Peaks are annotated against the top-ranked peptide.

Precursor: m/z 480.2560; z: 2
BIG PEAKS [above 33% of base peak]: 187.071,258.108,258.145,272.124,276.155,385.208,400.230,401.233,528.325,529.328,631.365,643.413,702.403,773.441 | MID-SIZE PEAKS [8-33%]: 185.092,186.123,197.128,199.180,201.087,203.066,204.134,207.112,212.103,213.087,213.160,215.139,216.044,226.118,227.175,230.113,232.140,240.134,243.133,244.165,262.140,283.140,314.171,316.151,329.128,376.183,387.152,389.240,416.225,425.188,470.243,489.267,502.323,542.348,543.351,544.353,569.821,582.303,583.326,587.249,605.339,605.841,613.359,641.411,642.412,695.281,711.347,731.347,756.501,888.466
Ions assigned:
276.155,y2 +EK
389.240,y3 +I
502.323,y4 +L
631.365,y5 +E
702.403,y6 +A
773.441,y7 +A
888.466,y8 +D
187.071,b2 +AD
258.108,b3 +A
258.145,y2-H2O
613.359,y5-H2O
230.113,a3
272.124,internal AAE
314.171,internal AEL
385.208,internal AAEL
387.152,internal DAAE
Assignment: ADAAELIEK 99%
Chemical formula: C41H70N10O16
Monoisotopic mass: 958.4971 Da
Precursor error: +0.3 ppm
Intensity explained: 38%
Bond coverage: 7 of 8
From protein: Acetylglutamate kinase (argB, P59297)
Neutral mass: 958.497 Da

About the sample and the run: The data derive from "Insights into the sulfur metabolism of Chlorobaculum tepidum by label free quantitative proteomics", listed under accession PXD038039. Sample organism: Chlorobaculum tepidum TLS. Label-free proteomics of the green sulfur bacterium Chlorobaculum tepidum at different metabolic states: sulfur production (10 h), start (20 h) and end (40 h) of sulfur consumption after incubation. Whole cell lysates and purified extracellular sulfur globules were analysed. Experimental condition: material: whole cell lysate; time: 40 hours post incubation. Protein digestion was performed with trypsin. Fragmented by HCD.